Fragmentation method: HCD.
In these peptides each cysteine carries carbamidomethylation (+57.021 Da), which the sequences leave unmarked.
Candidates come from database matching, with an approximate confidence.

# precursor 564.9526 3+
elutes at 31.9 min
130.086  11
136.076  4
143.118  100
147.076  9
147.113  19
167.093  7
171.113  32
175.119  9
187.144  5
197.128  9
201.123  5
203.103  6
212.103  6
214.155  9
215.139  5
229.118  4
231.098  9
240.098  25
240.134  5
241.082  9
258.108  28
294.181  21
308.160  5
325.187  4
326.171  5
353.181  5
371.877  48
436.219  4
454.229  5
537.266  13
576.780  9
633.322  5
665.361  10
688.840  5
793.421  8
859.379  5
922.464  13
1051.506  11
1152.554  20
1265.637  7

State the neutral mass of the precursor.
The m/z less the proton mass (1.00728), all multiplied by 3, is 1691.836 Da.

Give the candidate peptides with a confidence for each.
AVEQLTEEQKNEFK
Confidence: 99%

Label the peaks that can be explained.
147.11 (y1), 294.18 (y2), 537.27 (y4), 665.36 (y5), 793.42 (y6), 922.46 (y7), 1051.51 (y8), 1152.55 (y9), 576.78 (y9²⁺), 1265.64 (y10), 633.32 (y10²⁺), 171.11 (b2), 130.09 (y1-NH3), 688.84 (y11-NH3²⁺), 143.12 (a2), 187.14 (internal LT-CO), 197.13 (internal LT-H2O), 201.12 (internal VE-CO), 203.10 (internal TE-CO), 215.14 (internal LT), 229.12 (internal VE), 231.10 (internal TE), 240.10 (internal EQ-H2O), 258.11 (internal EQ)

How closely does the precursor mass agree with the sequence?
The expected m/z is 564.9528, making the error -0.4 ppm.